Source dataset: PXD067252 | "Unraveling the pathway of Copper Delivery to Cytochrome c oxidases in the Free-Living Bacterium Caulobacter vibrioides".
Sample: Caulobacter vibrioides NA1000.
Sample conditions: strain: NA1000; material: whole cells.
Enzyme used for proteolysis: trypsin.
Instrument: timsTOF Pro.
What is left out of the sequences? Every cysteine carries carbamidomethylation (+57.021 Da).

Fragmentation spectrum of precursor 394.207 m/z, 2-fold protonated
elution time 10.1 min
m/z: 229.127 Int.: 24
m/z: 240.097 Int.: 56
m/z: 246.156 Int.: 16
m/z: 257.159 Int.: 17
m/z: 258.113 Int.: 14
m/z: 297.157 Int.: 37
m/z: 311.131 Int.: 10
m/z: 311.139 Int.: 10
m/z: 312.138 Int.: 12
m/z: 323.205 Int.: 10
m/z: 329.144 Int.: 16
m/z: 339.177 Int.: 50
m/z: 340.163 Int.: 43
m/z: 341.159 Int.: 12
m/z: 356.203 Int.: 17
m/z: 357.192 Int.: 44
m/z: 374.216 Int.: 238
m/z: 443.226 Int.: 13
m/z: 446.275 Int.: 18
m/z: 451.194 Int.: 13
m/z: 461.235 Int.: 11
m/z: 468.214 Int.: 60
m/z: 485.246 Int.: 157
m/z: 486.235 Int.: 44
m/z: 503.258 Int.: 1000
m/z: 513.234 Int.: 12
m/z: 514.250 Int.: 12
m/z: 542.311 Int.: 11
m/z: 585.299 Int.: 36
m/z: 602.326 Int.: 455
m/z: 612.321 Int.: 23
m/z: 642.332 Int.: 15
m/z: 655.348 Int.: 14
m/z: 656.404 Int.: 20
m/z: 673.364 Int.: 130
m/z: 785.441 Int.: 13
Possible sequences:
- GGAVEQAR (confidence 0.99)
Elemental formula: C31H54N12O12
Share of listed intensity explained: 82%
Protein's organism: Caulobacter vibrioides
Order taken from the database: A7-R8
Assignments: y4 503.258 | y5 602.326 | y3 374.216 | y4-H2O 485.246 | y6 673.364 | y3-NH3 357.192 | y4-NH3 486.235 | y5-NH3 585.299 | y2-NH3 229.127 | y3-H2O 356.203 | internal EQA 329.144 | y2 246.156 | y6-H2O 655.348